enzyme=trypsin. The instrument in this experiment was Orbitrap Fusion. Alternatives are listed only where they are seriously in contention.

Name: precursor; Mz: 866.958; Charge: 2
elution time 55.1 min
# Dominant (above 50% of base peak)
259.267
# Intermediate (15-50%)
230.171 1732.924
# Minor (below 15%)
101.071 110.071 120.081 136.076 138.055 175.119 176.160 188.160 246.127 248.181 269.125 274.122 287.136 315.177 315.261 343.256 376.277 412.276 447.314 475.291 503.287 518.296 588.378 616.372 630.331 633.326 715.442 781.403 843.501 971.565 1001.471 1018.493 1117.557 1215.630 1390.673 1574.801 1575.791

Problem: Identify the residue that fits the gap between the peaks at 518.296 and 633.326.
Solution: Subtraction gives 115.030, which matches the residue mass of aspartate (D) (115.027).

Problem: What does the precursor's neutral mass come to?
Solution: 1731.901 Da. Working: subtract the proton mass 1.00728 from the m/z, then multiply by 2.

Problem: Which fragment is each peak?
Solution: 175.119 [y1 +R], 518.296 [y4 +TIE], 633.326 [y5 +D], 1018.493 [y8 +QQE], 1117.557 [y9 +V], 1390.673 [y11 +C[Carbamidomethyl]I], 343.256 [b1 +[TMT6plex]-I], 503.287 [b2 +C[Carbamidomethyl]], 616.372 [b3 +I], 715.442 [b4 +V], 843.501 [b5 +Q], 971.565 [b6 +Q], 1215.630 [b8 +ED], 287.136 [y2-NH3], 315.261 [a1], 475.291 [a2], 588.378 [a3], 1732.924 [precursor], 101.071 [immonium Q], 230.171 [cleaved tag]

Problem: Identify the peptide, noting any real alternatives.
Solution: [TMT6plex]-IC[Carbamidomethyl]IVQQEDTIER (confidence 99%)

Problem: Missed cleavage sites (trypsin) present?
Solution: None.

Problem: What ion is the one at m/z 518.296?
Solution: It is y4 at m/z 518.296: the last 4 residues (TIER), charge 1+.

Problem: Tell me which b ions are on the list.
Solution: b1, b2, b3, b4, b5, b6 and b8.